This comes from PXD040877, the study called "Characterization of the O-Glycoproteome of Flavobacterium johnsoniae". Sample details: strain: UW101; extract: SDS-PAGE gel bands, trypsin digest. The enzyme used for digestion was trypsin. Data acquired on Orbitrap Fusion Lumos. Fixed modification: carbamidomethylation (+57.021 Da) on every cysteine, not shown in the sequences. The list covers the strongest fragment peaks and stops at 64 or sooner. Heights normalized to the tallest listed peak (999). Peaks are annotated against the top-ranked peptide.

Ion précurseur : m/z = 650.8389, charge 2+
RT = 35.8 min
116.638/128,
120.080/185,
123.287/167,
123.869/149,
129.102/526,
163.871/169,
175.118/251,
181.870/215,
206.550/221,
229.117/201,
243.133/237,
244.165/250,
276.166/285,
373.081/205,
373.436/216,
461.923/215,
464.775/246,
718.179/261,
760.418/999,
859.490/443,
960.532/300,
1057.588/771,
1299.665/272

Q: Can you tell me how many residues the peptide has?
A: 11 amino acid residues.

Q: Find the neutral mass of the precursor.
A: (m/z − 1.00728) × 2 = 1299.663 Da.

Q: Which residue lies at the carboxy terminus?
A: Arginine (R)

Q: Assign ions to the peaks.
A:
- 175.118: y1 +R
- 276.166: y2 +T
- 760.418: y6
- 859.490: y7 +V
- 960.532: y8 +T
- 1057.588: y9 +P
- 243.133: int. IE

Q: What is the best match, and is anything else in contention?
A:
#1 QDPTVIELETR (prob. 99%)

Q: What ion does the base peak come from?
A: The annotation at m/z 760.418 is y6, which stands for the last 6 residues (IELETR), charge 1+.